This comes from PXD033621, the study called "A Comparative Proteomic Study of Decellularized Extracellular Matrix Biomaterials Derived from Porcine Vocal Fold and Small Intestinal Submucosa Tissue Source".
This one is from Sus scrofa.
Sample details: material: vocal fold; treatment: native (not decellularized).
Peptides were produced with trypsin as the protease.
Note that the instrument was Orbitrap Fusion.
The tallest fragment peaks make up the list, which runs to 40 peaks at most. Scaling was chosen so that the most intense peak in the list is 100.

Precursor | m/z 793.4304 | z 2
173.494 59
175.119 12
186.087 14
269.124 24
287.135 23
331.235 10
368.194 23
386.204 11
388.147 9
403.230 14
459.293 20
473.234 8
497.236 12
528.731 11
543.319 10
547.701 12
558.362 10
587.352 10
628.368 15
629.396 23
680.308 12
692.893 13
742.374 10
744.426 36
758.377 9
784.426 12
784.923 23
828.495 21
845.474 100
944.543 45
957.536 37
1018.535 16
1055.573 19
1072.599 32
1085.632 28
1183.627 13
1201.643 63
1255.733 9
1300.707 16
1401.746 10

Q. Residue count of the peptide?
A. It contains 14 residues.

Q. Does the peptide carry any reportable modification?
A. No, none.

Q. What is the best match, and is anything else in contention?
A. SNEGLKEQLAIVER
Chance of being right: 99%

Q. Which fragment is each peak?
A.
175.119 → y_1
287.135 → y_2-NH3
386.204 → y_3-NH3
388.147 → b_4
403.230 → y_3
543.319 → y_9++
587.352 → y_5
628.368 → y_11++
692.893 → y_12++
784.426 → prec-H2O++
784.923 → prec-NH3++
828.495 → y_7
957.536 → y_8
1085.632 → y_9
1183.627 → b_11
1255.733 → y_11

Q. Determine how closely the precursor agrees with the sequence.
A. Error in ppm: -0.6 (calculated m/z 793.4308).

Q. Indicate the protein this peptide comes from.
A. Myosin-13 (MYH13, A0A4X1SGN4), residues 1662 to 1675; it is shared, with other genes numbering 4.

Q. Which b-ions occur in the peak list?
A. b4 and b11.

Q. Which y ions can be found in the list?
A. y1, y3, y5, y7, y8, y9, y11 and y12.